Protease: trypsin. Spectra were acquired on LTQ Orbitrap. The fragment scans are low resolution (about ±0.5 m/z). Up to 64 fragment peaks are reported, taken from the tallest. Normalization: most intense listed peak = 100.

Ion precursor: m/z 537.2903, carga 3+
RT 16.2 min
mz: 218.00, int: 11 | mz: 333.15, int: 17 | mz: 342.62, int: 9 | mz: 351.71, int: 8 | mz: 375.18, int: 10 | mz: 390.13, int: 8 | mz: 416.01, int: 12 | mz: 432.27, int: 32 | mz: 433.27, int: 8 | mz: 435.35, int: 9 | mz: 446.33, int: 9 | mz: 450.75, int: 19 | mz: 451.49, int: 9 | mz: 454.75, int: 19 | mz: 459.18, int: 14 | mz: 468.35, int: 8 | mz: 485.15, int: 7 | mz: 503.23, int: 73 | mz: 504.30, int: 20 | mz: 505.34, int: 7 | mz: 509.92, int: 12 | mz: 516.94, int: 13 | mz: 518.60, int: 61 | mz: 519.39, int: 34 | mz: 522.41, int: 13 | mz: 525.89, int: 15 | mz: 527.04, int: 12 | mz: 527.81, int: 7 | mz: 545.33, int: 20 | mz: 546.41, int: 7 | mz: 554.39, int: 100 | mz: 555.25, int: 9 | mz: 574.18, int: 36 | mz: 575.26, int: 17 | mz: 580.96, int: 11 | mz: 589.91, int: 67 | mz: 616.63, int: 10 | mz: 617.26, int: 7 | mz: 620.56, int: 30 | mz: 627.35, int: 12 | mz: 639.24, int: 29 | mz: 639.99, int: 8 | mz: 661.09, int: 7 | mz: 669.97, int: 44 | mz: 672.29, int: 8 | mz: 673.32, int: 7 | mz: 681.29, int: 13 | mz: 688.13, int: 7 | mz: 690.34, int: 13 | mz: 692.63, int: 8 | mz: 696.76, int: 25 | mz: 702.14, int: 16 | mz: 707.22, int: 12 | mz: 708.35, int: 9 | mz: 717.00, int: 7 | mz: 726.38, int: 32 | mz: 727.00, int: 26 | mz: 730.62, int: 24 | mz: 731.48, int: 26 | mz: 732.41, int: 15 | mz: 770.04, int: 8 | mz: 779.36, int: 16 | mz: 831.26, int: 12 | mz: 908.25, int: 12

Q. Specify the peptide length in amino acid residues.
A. 16 residues.

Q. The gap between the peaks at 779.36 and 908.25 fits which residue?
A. The residue mass of glutamate (E) is 129.04, which matches the gap of 128.89.

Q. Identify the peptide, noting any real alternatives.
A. ASLVSHLAEQAAVDAK 0.99

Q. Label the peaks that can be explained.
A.
218.00	y2 +AK
333.15	y3 +D
432.27	y4 +V
503.23	y5 +A
574.18	y6 +A
702.14	y7 +Q
351.71	y7++
831.26	y8 +E
416.01	y8++
620.56	y12++
669.97	y13++ +V
726.38	y14++ +L
770.04	y15++ +S
779.36	b8
390.13	b8++
908.25	b9 +E
454.75	b9++
518.60	b10++ +Q
554.39	b11++ +A
589.91	b12++ +A
639.24	b13++ +V
696.76	b14++ +D
485.15	y5-H2O
690.34	b7-H2O
509.92	b10-H2O++
580.96	b12-H2O++
433.27	y4 isotope
504.30	y5 isotope
575.26	y6 isotope